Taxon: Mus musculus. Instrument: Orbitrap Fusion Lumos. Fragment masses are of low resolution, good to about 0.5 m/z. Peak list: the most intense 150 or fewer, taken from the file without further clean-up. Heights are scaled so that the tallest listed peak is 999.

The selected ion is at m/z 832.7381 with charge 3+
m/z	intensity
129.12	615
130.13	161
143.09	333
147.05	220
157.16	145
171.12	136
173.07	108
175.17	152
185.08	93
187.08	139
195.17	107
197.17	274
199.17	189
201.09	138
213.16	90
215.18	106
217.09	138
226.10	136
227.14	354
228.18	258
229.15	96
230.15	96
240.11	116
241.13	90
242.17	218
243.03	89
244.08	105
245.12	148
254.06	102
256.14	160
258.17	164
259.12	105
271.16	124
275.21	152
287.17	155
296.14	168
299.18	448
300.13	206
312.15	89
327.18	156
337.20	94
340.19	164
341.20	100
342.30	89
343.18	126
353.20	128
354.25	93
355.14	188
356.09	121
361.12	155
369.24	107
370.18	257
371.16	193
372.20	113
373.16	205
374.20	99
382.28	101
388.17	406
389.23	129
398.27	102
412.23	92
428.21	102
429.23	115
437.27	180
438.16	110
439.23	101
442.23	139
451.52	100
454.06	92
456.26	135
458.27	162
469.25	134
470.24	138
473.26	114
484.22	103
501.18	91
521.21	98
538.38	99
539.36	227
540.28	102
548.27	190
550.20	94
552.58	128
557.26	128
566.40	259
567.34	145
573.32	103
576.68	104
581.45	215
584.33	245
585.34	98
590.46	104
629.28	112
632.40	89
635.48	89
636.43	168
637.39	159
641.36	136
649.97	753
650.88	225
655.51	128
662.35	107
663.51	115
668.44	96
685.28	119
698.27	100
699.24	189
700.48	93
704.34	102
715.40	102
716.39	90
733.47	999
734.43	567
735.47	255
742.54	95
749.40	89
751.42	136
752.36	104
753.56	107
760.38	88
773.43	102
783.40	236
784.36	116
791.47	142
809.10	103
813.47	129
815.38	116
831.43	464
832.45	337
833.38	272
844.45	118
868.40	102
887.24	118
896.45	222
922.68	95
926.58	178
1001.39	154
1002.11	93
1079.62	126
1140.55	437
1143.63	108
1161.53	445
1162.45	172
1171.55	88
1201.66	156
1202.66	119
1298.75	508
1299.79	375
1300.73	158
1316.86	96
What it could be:
1. AAVGVTGNDITTPPNKEPPPS(ph)PEK | high, 99%
PTMs: phosphorylation on S21 | Mass error: -0.8 ppm | Intensity explained: 21% | Backbone bonds with an ion: 6 of 23 | Protein: Microtubule-associated protein 4 (Map4, P27546) | Protein's organism: Mus musculus | Precursor neutral mass: 2495.192 Da | Stretches of unproven order: T6-T11, T12-P20, S21-K24
Identified fragments: 540.28 is y4; 749.40 is y13++; 143.09 is b2; 242.17 is b3; 299.18 is b4; 398.27 is b5; 129.12 is y1-H2O; 258.17 is y2-H2O; 539.36 is y5-H3PO4; 636.43 is y6-H3PO4; 1201.66 is y11-H3PO4; 1298.75 is y12-H3PO4; 649.97 is y12-H3PO4++; 538.38 is b7-H2O; 733.47 is y7-H3PO4 or y20+++; 1299.79 is y12-H3PO4 13C